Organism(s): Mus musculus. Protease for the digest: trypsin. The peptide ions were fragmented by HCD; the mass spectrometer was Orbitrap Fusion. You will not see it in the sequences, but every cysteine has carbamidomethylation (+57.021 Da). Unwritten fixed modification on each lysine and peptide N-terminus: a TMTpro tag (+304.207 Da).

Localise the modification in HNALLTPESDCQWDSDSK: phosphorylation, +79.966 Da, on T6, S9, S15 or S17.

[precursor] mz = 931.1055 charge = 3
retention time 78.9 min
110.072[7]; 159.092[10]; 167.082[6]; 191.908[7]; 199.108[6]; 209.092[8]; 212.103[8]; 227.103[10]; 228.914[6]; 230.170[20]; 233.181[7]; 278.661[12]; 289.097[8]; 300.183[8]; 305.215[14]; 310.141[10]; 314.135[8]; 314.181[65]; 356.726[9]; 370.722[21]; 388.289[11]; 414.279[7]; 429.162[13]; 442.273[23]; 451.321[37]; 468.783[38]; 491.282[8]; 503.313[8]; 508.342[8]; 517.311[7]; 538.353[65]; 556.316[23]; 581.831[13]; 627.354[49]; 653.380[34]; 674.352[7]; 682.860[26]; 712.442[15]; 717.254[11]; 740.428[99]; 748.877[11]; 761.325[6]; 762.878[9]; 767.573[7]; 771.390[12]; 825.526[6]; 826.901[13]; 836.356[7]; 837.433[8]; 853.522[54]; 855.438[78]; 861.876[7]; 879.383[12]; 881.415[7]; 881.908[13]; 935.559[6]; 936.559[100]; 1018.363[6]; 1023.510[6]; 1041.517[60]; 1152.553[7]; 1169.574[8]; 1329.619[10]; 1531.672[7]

Site assignment: T6 (HNALLT(+79.97)PESDCQWDSDSK). The signal assigned to y12^2 at 879.383 and y10 at 1531.672 is compatible with T6 and not with S9. For y5 at 855.438, y12^2 at 879.383 and y6 at 1041.517, T6 gives a match and placement on S15 gives none. Checked against y2 at 538.353, y5 at 855.438 and y6 at 1041.517: T6 fits, no fit for S17.

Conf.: 99%
Marked peaks:
- y1, 451.321
- y2, 538.353
- y3, 653.380
- y5, 855.438
- y6, 1041.517
- y7, 1169.574
- y10, 1531.672
- y12^2, 879.383
- b1, 442.273
- b2, 556.316
- b2^2, 278.661
- b3, 627.354
- b3^2, 314.181
- b4^2, 370.722
- b5, 853.522
- y5-H2O, 837.433
- y6-H2O, 1023.510
- y7-NH3, 1152.553
- b6-H3PO4, 936.559
- b6-H3PO4^2, 468.783
- b7-H3PO4^2, 517.311
- b8-H3PO4^2, 581.831
- b10-H3PO4^2, 682.860
- b11-H3PO4^2, 762.878
- b12-H3PO4^2, 826.901
- a1, 414.279
- a5, 825.526
- int(PE-CO), 199.108
- int(PE-H2O), 209.092
- int(PE), 227.103
- int(CQ), 289.097
- int(PES), 314.135
- int(PESD), 429.162
- int(PESDCQ), 717.254
- immonium H, 110.072
- immonium W, 159.092
- intact tag, 305.215